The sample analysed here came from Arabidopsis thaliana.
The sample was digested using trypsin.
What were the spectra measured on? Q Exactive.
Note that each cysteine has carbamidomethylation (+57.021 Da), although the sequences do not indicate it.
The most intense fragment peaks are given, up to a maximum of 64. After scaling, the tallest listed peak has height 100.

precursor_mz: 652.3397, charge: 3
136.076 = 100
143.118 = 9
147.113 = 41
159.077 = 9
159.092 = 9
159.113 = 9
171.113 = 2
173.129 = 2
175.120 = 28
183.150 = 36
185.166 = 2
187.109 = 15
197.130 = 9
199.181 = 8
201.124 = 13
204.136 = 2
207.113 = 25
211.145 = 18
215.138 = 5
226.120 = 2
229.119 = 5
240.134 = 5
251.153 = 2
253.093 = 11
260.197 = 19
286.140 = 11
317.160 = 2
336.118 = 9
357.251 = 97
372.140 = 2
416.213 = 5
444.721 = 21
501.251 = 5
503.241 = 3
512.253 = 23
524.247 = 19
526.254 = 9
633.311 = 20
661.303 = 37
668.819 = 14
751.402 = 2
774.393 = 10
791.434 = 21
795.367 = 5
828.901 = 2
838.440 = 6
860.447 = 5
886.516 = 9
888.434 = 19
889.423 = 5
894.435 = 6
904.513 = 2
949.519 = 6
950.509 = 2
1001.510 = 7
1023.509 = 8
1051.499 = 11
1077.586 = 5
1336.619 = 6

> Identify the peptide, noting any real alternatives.
SALHDHLGGYLGDYVPLK (confidence 0.99)

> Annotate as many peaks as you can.
  136.076 imm(Y)
  143.118 internal LG-CO
  147.113 y1
  159.077 b2
  171.113 internal LG
  183.150 internal PL-CO
  197.130 internal VP
  211.145 internal PL
  251.153 internal LH
  253.093 internal HD
  260.197 y2
  286.140 internal LGD
  336.118 internal GDY
  357.251 y3
  416.213 b8^2+
  444.721 b9^2+
  503.241 internal LHDH
  524.247 b5
  526.254 b10^2+
  633.311 a6
  661.303 b6
  668.819 b13^2+
  774.393 b7
  791.434 y7
  888.434 b9
  904.513 y8
  1023.509 a10
  1051.499 b10
  1336.619 b13

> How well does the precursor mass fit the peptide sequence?
Theoretical m/z 652.3389; mass error +1.2 ppm.

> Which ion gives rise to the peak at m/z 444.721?
m/z 444.721 = b9^2+; the first 9 residues (SALHDHLGG), charge 2+.

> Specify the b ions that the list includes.
b2, b5, b6, b7, b8, b9, b10 and b13.

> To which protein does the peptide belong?
Gb|AAC79135.1 (T19K24.3, O48574), residues 294 to 311.